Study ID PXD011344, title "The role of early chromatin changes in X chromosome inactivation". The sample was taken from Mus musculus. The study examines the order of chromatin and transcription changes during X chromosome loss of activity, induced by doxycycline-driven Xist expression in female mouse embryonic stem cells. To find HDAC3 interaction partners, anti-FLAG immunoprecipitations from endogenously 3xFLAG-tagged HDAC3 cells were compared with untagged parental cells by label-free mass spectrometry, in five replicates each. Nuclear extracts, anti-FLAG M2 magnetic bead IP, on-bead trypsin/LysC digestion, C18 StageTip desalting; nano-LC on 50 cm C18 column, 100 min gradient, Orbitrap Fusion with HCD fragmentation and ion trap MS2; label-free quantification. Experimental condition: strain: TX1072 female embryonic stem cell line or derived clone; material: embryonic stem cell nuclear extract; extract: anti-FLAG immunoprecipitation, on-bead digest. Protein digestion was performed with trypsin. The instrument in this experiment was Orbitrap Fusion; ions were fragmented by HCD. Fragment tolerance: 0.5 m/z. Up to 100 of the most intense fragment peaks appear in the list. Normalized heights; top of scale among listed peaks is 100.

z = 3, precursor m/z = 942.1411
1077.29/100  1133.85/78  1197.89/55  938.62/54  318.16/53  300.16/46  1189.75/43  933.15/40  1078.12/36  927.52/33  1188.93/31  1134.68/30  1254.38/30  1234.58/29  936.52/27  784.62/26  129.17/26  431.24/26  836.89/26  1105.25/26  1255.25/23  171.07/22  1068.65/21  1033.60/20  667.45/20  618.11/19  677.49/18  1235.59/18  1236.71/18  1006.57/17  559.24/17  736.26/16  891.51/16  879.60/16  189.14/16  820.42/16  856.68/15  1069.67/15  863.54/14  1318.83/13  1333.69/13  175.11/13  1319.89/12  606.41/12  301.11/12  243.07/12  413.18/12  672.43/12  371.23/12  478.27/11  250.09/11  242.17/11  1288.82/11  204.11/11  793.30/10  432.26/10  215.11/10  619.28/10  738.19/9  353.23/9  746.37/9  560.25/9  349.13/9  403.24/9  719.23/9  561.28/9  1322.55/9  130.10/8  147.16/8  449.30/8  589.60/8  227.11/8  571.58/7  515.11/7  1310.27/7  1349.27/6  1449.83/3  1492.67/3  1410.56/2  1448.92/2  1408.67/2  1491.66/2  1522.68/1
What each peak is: 1077.29 (y20++), 1133.85 (y21++), 1197.89 (y22++), 318.16 (b3), 300.16 (b3-H2O), 1254.38 (y23++), 1234.58 (y12), 936.52 (prec-H2O+++), 129.17 (y1-H2O), 431.24 (b4), 171.07 (b2-H2O), 1033.60 (y19++), 667.45 (y13++), 618.11 (y12++), 1235.59 (y12 M+1), 1006.57 (y9), 559.24 (b5), 891.51 (y8), 879.60 (y24+++), 189.14 (b2), 820.42 (y7), 1318.83 (y24++), 1333.69 (y13), 175.11 (y3++), 606.41 (y5), 413.18 (b4-H2O), 672.43 (b6), 478.27 (y4), 250.09 (y2), 432.26 (b4 M+1), 746.37 (b13++), 349.13 (y3), 403.24 (a4), 719.23 (y6), 147.16 (y1), 589.60 (y11++), 1448.92 (y14), 1491.66 (b13)
Interpretation: STELQISNVKFEDVGGNDATLKEVCK (99%)
Modified residues: none; Calculated mass: 2823.3960 Da; Precursor error: +1.9 ppm; Share of listed intensity explained: 54%; Bond coverage: 19 of 25; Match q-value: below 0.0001; Source protein: Nuclear valosin-containing protein-like (Nvl, Q9DBY8)